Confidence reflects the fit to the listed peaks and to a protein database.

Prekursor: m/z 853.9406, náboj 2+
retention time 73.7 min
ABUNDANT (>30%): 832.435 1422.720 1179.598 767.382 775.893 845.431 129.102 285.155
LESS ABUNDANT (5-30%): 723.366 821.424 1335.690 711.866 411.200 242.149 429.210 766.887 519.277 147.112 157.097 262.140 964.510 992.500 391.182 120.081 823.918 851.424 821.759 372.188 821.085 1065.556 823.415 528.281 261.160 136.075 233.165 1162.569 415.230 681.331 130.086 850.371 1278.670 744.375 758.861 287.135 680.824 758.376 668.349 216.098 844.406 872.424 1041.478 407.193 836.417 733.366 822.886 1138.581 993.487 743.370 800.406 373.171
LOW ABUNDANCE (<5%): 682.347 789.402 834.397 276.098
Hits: {"[+43.0058]-LQSGVNTLQGFKEDK": 0.99}
Elemental formula: C73H119N21O26
Monoisotopic mass: 1705.8635 Da
Mass error: +1.8 ppm
Bonds covered: 13 of 14
Organism: Homo sapiens
Explained peaks:
F immonium: 120.081
a1: 129.102
y1-17: 130.086
y1: 147.112
b1: 157.097
int. QS: 216.098
int. LQ: 242.149
y2: 262.140
b2: 285.155
b3: 372.188
y3-18: 373.171
y3: 391.182
b4-18: 411.200
b4: 429.210
y4: 519.277
b5: 528.281
y12^2+: 668.349
y13^2+: 711.866
y6: 723.366
b7: 743.370
y14-18^2+: 766.887
y14-17^2+: 767.382
y14^2+: 775.893
y7-17: 834.397
parent-17^2+: 845.431
y7: 851.424
y8: 964.510
y9: 1065.556
y10-17: 1162.569
y10: 1179.598
y11: 1278.670
y12: 1335.690
y13: 1422.720

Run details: Sample origin: Homo sapiens. Conditions of this sample: strain: U2OS; treatment: hydroxyurea; time: 2 h; extract: His10-SUMO-2 conjugate purification (denaturing). Protease: trypsin. Fragmentation by HCD.